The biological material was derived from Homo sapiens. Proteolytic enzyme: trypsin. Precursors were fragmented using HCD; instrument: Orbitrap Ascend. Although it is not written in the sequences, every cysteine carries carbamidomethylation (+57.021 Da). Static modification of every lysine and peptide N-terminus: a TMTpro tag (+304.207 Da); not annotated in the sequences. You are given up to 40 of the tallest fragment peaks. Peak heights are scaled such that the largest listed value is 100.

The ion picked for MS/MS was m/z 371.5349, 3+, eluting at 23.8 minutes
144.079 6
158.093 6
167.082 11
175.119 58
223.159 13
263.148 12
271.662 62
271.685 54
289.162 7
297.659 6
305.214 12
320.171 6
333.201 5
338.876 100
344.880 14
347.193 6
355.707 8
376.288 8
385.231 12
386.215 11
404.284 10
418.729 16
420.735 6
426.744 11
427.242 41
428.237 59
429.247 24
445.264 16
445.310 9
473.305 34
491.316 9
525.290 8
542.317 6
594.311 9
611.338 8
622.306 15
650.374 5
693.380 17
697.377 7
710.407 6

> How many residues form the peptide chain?
7 residues.

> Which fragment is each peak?
175.119 y1 +R, 445.264 y4 +GGR, 542.317 y5 +P, 271.662 y5^2, 404.284 b1 +V, 158.093 y1-17, 428.237 y4-17, 525.290 y5-17, 263.148 y5-17^2, 611.338 y6-98, 473.305 b2-98, 376.288 a1, 338.876 prec-98^3, 305.214 whole tag

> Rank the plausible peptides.
- VS[Phospho]PGGRR 99%

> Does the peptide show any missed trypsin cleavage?
1 in total, after R6.